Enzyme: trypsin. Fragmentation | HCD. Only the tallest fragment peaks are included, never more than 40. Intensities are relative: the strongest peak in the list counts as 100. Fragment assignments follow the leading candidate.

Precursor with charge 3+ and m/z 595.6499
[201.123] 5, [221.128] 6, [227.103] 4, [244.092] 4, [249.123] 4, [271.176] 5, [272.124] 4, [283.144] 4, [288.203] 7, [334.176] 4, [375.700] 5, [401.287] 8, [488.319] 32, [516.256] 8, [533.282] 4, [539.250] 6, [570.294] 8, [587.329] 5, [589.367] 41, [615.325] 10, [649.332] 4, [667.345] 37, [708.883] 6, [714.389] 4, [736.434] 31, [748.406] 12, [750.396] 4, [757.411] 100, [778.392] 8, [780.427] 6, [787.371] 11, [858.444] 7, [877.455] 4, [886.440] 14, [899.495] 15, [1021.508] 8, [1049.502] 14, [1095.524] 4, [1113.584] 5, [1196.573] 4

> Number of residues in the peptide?
Peptide length = 15 residues.

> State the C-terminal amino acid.
That is arginine (R).

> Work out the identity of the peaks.
y2: 288.203
y3: 401.287
y4: 488.319
y5: 589.367
y6: 736.434
y7: 899.495
y9: 1113.584
y11²⁺: 708.883
y12²⁺: 757.411
b3: 272.124
b7: 787.371
b8: 886.440
b9: 1049.502
b10: 1196.573
y2-NH3: 271.176
y12-H2O²⁺: 748.406
b9-H2O²⁺: 516.256
a8: 858.444
a9: 1021.508
int(SI): 201.123
int(FT-CO): 221.128
int(FT): 249.123
int(PFRDV): 615.325
int(PFRDVY): 778.392

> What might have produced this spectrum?
GDVPFRDVYFTSIIR
Posterior probability: 0.99